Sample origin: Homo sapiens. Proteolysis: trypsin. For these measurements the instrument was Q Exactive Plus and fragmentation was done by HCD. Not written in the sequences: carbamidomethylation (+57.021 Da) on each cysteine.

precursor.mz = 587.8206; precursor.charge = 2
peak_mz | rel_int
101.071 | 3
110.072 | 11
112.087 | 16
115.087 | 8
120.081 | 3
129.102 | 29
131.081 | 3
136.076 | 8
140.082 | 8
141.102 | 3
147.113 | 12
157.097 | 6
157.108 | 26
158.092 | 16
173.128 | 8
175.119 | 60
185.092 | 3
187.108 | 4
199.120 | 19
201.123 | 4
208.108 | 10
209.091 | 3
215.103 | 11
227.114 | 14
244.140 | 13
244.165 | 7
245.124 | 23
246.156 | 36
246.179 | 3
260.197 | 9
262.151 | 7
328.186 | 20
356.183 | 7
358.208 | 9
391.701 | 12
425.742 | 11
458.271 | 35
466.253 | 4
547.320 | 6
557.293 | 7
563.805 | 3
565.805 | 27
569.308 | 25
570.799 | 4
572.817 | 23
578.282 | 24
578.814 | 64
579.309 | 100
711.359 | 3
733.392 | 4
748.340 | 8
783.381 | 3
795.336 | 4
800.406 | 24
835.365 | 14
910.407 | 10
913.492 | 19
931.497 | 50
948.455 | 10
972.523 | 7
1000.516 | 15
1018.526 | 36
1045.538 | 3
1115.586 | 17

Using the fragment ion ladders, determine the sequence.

Given a precursor m/z of 587.8206 and a charge of 2+, the neutral mass equals 1173.627 Da.

Start at 19.018 (water plus a proton) and follow the y series from the C-terminus:
y1 175.119: +156.101 = R
y2 262.151: +87.032 = S
y? 547.320: +285.169 = residues left unassigned
y? 733.392: +186.072 = W
y? 931.497: +198.105 = maybe P + T; order not shown
y? 1018.526: +87.029 = S
Interval from the last y ion to the full peptide (MH+): 156.11 = R

b series, N-terminal residue first, counted from a proton (1.007):
b2 244.140: +243.133 = maybe D + K, or R + S; order not shown
b? 800.406: +556.266 = residues left unassigned
b? 913.492: +113.086 = L/I
b? 1000.516: +87.024 = S
The gap from the last b ion to the whole peptide (MH+, less water) is 156.11, which corresponds to R

Given the precursor mass, the b ion at 800.406 and the y ion at 547.320 break bonds that are 172.08 apart: maybe A + T; order not shown

Combined: RS[198.105 Da]W[172.08 Da]LSR. These steps give only the mass of each gap. L = Leu or Ile.

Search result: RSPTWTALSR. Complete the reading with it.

PT weighs 198.100, for the gap of 198.105.
TA weighs 172.085, for the gap of 172.08.
Calculated mass 1173.625 Da; observed 1173.627 Da.

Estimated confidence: 0.99
Annotation: 112.087 -> imm(R-NH3), 157.097 -> int. SP-CO, 157.108 -> y1-H2O, 158.092 -> y1-NH3, 173.128 -> int. LS-CO, 175.119 -> y1, 185.092 -> int. SP, 201.123 -> int. LS, 227.114 -> b2-NH3, 244.140 -> b2, 245.124 -> y2-NH3, 262.151 -> y2, 356.183 -> b6-H2O++, 358.208 -> y3-NH3, 391.701 -> b7-H2O++, 466.253 -> y8++, 547.320 -> y5, 578.814 -> precursor-H2O++, 579.309 -> precursor-NH3++, 711.359 -> b6-H2O, 733.392 -> y6, 783.381 -> b7-NH3, 800.406 -> b7, 913.492 -> b8, 931.497 -> y8, 972.523 -> a9, 1000.516 -> b9, 1018.526 -> y9